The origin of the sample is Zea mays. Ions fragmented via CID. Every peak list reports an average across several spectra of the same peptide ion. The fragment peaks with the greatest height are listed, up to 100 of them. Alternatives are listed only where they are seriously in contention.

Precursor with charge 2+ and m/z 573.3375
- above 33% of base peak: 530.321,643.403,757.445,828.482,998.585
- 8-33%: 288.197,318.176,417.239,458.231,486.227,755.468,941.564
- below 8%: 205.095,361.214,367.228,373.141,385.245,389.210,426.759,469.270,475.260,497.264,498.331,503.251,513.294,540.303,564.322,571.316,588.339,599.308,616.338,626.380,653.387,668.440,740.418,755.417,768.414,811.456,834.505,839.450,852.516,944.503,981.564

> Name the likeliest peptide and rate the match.
* FGLANLLELR | almost certain, 99%

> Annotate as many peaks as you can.
mz,ion
205.095,b2
288.197,y2
318.176,b3
361.214,a4
389.210,b4
417.239,y3
475.260,a5
486.227,b5-NH3
503.251,b5
513.294,y4-NH3
530.321,y4
564.322,p-H2O++
588.339,a6
599.308,b6-NH3
616.338,b6
626.380,y5-NH3
643.403,y5
740.418,y6-NH3
757.445,y6
811.456,y7-NH3
828.482,y7
941.564,y8
981.564,y9-NH3
998.585,y9

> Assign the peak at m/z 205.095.
m/z 205.095: b2, the first 2 residues (FG), charge 1+.